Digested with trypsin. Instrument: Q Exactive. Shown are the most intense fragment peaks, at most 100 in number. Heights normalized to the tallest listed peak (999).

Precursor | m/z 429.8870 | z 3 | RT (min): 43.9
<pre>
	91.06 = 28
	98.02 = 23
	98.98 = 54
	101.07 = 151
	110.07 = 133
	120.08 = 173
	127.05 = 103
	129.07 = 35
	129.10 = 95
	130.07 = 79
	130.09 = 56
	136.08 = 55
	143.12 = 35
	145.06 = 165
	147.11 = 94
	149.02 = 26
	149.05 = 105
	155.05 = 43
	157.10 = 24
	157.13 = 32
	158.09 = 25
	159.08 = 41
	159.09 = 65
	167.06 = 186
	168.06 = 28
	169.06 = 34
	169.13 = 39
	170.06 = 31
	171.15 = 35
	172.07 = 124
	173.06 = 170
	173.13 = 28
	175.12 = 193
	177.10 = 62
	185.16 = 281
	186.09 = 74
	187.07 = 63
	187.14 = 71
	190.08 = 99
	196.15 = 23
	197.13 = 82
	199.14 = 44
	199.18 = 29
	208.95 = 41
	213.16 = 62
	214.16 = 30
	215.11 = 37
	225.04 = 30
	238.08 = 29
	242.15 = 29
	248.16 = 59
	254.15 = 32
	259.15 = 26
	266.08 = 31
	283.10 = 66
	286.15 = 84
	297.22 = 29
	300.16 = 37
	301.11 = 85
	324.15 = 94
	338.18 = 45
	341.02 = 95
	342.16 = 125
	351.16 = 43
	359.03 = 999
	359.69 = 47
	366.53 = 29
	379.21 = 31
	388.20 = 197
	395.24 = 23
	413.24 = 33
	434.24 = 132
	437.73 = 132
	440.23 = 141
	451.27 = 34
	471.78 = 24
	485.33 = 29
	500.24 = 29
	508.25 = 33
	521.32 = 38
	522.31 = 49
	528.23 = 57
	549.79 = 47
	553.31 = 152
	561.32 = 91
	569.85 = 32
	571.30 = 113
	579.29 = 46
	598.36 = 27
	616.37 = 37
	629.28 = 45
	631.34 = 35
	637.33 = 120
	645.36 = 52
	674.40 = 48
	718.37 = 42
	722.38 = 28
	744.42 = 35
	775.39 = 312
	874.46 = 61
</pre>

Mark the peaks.
y1 147.11
y2 248.16
y3 434.24
y4 571.30
y4^2+ 286.15
y5 718.37
y5^2+ 359.69
y6 775.39
y6^2+ 388.20
y7 874.46
y7^2+ 437.73
b2 173.06
b3 301.11
y1-H2O 129.10
y1-NH3 130.09
y9-NH3^2+ 549.79
b2-H2O 155.05
b3-H2O 283.10
a2 145.06
internal GFH 342.16
internal GFHW 528.23
immonium Q 101.07
immonium H 110.07
immonium F 120.08
immonium W 159.09

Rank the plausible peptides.
DGQLVGFHWTK
Match confidence: 0.99
Also possible: n/a

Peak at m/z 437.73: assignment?
m/z: 437.73 | Ion: y7^2+ | Description: the last 7 residues (VGFHWTK), charge 2+

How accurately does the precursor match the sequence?
The expected m/z is 429.8875, making the error -1.2 ppm.

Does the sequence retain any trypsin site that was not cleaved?
None present.